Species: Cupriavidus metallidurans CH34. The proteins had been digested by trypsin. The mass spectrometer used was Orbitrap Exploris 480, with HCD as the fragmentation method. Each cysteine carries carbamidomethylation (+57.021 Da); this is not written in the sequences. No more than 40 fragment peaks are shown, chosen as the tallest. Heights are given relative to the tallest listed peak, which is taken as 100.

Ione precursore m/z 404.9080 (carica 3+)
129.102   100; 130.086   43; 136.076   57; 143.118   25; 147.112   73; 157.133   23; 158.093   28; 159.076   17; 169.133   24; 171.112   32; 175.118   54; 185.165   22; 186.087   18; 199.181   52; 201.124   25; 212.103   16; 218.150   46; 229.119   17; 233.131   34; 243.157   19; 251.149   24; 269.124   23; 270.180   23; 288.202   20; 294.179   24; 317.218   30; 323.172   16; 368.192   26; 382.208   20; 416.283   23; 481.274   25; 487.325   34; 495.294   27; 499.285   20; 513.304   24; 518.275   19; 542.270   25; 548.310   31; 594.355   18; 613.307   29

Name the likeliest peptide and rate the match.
{"LHGAYAIAVVAK": 0.99}

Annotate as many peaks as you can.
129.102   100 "y1-H2O"; 130.086   43 "y1-NH3"; 136.076   57 "Y immonium"; 143.118   25 "?"; 147.112   73 "y1"; 157.133   23 "?"; 158.093   28 "?"; 159.076   17 "?"; 169.133   24 "?"; 171.112   32 "?"; 175.118   54 "?"; 185.165   22 "?"; 186.087   18 "?"; 199.181   52 "?"; 201.124   25 "y2-NH3"; 212.103   16 "?"; 218.150   46 "y2"; 229.119   17 "?"; 233.131   34 "?"; 243.157   19 "?"; 251.149   24 "b2"; 269.124   23 "?"; 270.180   23 "int AVV"; 288.202   20 "?"; 294.179   24 "?"; 317.218   30 "y3"; 323.172   16 "?"; 368.192   26 "?"; 382.208   20 "?"; 416.283   23 "y4"; 481.274   25 "?"; 487.325   34 "y5"; 495.294   27 "?"; 499.285   20 "?"; 513.304   24 "?"; 518.275   19 "?"; 542.270   25 "b5"; 548.310   31 "?"; 594.355   18 "?"; 613.307   29 "b6"